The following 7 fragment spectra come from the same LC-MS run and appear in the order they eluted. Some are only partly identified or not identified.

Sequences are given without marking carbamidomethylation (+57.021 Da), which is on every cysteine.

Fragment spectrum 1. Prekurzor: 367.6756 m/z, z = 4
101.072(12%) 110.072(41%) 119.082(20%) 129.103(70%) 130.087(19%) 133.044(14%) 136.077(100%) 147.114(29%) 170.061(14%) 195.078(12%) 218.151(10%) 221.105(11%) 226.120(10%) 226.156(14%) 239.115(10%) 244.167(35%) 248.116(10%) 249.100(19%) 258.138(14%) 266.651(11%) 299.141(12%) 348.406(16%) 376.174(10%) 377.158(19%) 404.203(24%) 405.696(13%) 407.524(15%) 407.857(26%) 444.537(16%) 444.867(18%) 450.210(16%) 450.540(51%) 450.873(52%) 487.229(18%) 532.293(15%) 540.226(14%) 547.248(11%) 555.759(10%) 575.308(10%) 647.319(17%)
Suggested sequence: TQQHYYDKCPK
Reliability: 0.99
Precursor error: +8.2 ppm | From protein: Glycogen phosphorylase, liver form (PYGL, P06737) | Species: Homo sapiens | Precursor neutral mass: 1466.673 Da | Residues the ladder does not order: T1-Q3, K8-C9
Assigned peaks: 147.11 is y1, 244.17 is y2, 532.29 is y4, 266.65 is y4^2+, 647.32 is y5, 405.70 is y6^2+, 487.23 is y7^2+, 555.76 is y8^2+, 129.10 is y1-18, 130.09 is y1-17, 226.16 is y2-18, 258.14 is y4-17^2+, 547.25 is y8-17^2+, 239.12 is b4-18^2+, 101.07 is Imm-Q, 110.07 is Imm-H, 133.04 is Imm-C(cam), 136.08 is Imm-Y

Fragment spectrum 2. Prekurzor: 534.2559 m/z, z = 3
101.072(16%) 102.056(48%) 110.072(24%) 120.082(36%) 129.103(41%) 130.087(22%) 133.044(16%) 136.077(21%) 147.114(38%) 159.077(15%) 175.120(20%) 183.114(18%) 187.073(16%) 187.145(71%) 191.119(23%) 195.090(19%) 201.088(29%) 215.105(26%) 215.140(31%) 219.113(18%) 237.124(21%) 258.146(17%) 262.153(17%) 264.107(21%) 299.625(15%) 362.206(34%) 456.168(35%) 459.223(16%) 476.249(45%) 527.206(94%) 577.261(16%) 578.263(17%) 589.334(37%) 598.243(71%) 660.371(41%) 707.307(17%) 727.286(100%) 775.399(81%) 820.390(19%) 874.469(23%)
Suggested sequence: HGTCAAQ(+0.98)VDALNSQK
Reliability: 0.99
Precursor error: +9.2 ppm | From protein: Ribonuclease T2 (RNASET2, O00584) | Species: Homo sapiens | Precursor neutral mass: 1599.746 Da | Residues the ladder does not order: H1-G2, T3-C4, S13-Q14
Assigned peaks: 147.11 is y1, 362.21 is y3, 476.25 is y4, 589.33 is y5, 660.37 is y6, 775.40 is y7, 874.47 is y8, 195.09 is b2, 456.17 is b4, 527.21 is b5, 264.11 is b5^2+, 598.24 is b6, 299.63 is b6^2+, 727.29 is b7, 129.10 is y1-18, 130.09 is y1-17, 258.15 is y2-17, 459.22 is y4-17, 159.08 is int. GT, 187.07 is int. DA, 201.09 is int. AQ(+0.98), 215.11 is int. VD, 101.07 is Imm-Q, 110.07 is Imm-H, 133.04 is Imm-C(cam)

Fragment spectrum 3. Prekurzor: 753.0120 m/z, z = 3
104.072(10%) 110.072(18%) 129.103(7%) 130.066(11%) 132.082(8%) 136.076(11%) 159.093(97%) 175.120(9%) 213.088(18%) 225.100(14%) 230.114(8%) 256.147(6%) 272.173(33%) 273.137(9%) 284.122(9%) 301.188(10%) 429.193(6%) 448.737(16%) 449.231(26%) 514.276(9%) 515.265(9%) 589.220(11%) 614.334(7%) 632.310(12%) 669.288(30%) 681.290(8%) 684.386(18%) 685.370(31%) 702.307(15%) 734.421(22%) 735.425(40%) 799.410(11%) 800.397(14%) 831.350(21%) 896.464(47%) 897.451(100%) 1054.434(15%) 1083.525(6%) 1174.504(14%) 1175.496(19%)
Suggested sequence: HSGFCLETQNWPDAVNQ(+0.98)PR
Reliability: 0.55
Next best: HSGFCLETQNWPDAVN(+0.98)QPR (0.40)
These differ only in where the modification sits.
From protein: Galactose mutarotase (GALM, Q96C23) | Species: Homo sapiens | Precursor neutral mass: 2256.014 Da
Assigned peaks for the first candidate: 175.12 is y1, 272.17 is y2, 515.27 is y4, 614.33 is y5, 685.37 is y6, 800.40 is y7, 897.45 is y8, 449.23 is y8^2+, 1083.53 is y9, 225.10 is b2, 429.19 is b4, 589.22 is b5, 702.31 is b6, 831.35 is b7, 1174.50 is b10, 213.09 is int. PD, 230.11 is int. TQ, 110.07 is Imm-H, 159.09 is Imm-W

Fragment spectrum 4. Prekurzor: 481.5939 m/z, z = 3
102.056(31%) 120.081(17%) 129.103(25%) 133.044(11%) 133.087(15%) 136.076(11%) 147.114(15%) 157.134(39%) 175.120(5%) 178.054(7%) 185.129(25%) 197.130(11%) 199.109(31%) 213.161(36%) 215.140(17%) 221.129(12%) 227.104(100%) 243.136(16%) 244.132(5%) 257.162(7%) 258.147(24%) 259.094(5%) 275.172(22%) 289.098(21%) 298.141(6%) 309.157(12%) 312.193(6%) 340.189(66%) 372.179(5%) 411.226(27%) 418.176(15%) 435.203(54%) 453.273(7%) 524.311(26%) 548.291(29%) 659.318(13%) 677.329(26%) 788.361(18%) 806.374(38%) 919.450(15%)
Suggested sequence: LAPQ(+0.98)ILEEICQK
Reliability: 0.99
Precursor error: +7.8 ppm | From protein: APOBEC1 complementation factor (A1CF, Q9NQ94) | Species: Homo sapiens | Precursor neutral mass: 1441.760 Da | Residues the ladder does not order: L1-A2, P3-Q4
Assigned peaks: 147.11 is y1, 275.17 is y2, 435.20 is y3, 548.29 is y4, 677.33 is y5, 806.37 is y6, 919.45 is y7, 185.13 is b2, 411.23 is b4, 524.31 is b5, 129.10 is y1-18, 257.16 is y2-18, 258.15 is y2-17, 418.18 is y3-17, 659.32 is y5-18, 788.36 is y6-18, 157.13 is a2, 199.11 is int. PQ(+0.98)-28, 215.14 is int. Q(+0.98)I-28, 227.10 is int. PQ(+0.98), 243.14 is int. Q(+0.98)I, 259.09 is int. EE, 289.10 is int. CQ, 298.14 is int. APQ(+0.98), 340.19 is int. PQ(+0.98)I, 372.18 is int. LEE, 453.27 is int. PQ(+0.98)IL, 102.06 is Imm-E, 133.04 is Imm-C(cam)

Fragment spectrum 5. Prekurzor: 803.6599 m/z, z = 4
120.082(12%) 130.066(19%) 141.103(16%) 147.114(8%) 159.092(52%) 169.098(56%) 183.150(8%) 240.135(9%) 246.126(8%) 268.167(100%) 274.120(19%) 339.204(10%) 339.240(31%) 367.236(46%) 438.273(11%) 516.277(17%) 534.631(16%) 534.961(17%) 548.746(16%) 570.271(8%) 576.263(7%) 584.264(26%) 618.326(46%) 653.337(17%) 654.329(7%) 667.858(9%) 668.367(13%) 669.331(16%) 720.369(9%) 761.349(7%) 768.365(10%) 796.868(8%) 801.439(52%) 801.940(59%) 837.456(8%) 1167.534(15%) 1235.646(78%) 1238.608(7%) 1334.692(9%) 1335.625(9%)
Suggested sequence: IN(+0.98)NAHTIGCNAVSWAPAVVPGSLIDHPSGQK
Reliability: 0.45
Next best: INN(+0.98)AHTIGCNAVSWAPAVVPGSLIDHPSGQK (0.25); INNAHTIGCN(+0.98)AVSWAPAVVPGSLIDHPSGQK (0.20)
These differ only in where the modification sits.
From protein: Protein SEC13 homolog (SEC13, P55735) | Species: Homo sapiens | Precursor neutral mass: 3210.610 Da
Assigned peaks for the first candidate: 147.11 is y1, 516.28 is y5, 653.34 is y6, 768.37 is y7, 1235.65 is y12, 618.33 is y12^2+, 1334.69 is y13, 667.86 is y13^2+, 801.44 is y16^2+, 534.63 is y16^3+, 548.75 is b10^2+, 1167.53 is b11, 584.26 is b11^2+, 1335.63 is b13-18, 761.35 is b14-18^2+, 796.87 is b15-18^2+, 141.10 is int. AP-28, 169.10 is int. AP, 240.14 is int. APA, 246.13 is int. SW-28, 268.17 is int. PAV, 274.12 is int. SW, 339.20 is int. APAV, 367.24 is int. PAVV, 159.09 is Imm-W, 534.96 is y16^3+ 13C, 801.94 is y16^2+ 13C

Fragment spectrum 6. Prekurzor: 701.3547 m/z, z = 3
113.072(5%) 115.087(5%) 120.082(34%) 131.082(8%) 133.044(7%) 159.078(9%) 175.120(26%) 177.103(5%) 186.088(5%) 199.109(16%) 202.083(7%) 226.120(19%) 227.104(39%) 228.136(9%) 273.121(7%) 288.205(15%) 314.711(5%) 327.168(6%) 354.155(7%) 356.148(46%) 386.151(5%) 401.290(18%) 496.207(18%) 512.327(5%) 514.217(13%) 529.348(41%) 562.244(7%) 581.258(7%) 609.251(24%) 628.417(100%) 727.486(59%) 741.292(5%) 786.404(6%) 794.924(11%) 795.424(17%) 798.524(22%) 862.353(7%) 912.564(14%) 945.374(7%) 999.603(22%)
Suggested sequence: GTPEQ(+0.98)PQCGFSNAVVQILR
Reliability: 0.98
Precursor error: +7.6 ppm | From protein: Glutaredoxin-related protein 5, mitochondrial (GLRX5, Q86SX6) | Species: Homo sapiens | Precursor neutral mass: 2101.042 Da | Residues the ladder does not order: G1-T2, P3-Q5, P6-F10
Assigned peaks: 175.12 is y1, 288.21 is y2, 401.29 is y3, 529.35 is y4, 628.42 is y5, 314.71 is y5^2+, 727.49 is y6, 798.52 is y7, 912.56 is y8, 999.60 is y9, 794.92 is y14^2+, 159.08 is b2, 514.22 is b5, 512.33 is y4-17, 786.40 is y14-17^2+, 496.21 is b5-18, 131.08 is a2, 228.14 is a3, 186.09 is int. NA, 199.11 is int. TP, 202.08 is int. SN, 226.12 is int. PQ, 227.10 is int. PE, 273.12 is int. SNA, 356.15 is int. PEQ(+0.98), 386.15 is int. PQC, 581.26 is int. PEQ(+0.98)PQ, 741.29 is int. PEQ(+0.98)PQC, 120.08 is Imm-F, 133.04 is Imm-C(cam), 795.42 is y14^2+ 13C

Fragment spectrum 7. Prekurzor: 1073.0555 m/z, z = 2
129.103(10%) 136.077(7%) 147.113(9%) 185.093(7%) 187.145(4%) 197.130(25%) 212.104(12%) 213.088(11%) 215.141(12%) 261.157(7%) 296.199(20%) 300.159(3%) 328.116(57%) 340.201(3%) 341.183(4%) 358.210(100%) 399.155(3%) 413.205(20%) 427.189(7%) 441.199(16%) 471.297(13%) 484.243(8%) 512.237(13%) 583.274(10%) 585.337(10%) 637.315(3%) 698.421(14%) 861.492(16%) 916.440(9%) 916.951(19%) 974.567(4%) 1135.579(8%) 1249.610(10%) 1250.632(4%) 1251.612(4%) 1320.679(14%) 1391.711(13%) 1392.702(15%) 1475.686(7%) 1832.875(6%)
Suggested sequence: LTVPDDIAAN(+0.98)CIYLNIPNK
Reliability: 0.99
Precursor error: +6.6 ppm | From protein: N(G),N(G)-dimethylarginine dimethylaminohydrolase 1 (DDAH1, O94760) | Species: Homo sapiens | Precursor neutral mass: 2144.096 Da | Residues the ladder does not order: L1-T2, P4-I7, N10-C11
Assigned peaks: 147.11 is y1, 261.16 is y2, 358.21 is y3, 471.30 is y4, 585.34 is y5, 698.42 is y6, 861.49 is y7, 974.57 is y8, 1249.61 is y10, 1320.68 is y11, 1391.71 is y12, 916.44 is y16^2+, 215.14 is b2, 129.10 is y1-18, 340.20 is y3-18, 341.18 is y3-17, 197.13 is b2-18, 296.20 is b3-18, 187.15 is a2, 185.09 is int. PD-28, 212.10 is int. PN, 213.09 is int. PD, 300.16 is int. DIA, 328.12 is int. PDD, 413.21 is int. TVPD, 441.20 is int. PDDI, 512.24 is int. PDDIA, 583.27 is int. PDDIAA, 136.08 is Imm-Y, 1392.70 is y12 13C

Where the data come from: The sample under study is from Homo sapiens. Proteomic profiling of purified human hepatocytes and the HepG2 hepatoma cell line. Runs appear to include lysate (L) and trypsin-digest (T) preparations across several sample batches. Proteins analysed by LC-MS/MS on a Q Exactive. Sample conditions: method: Q Exactive, LC-MS/MS. Digestion: trypsin. Tandem mass spectra were obtained by HCD.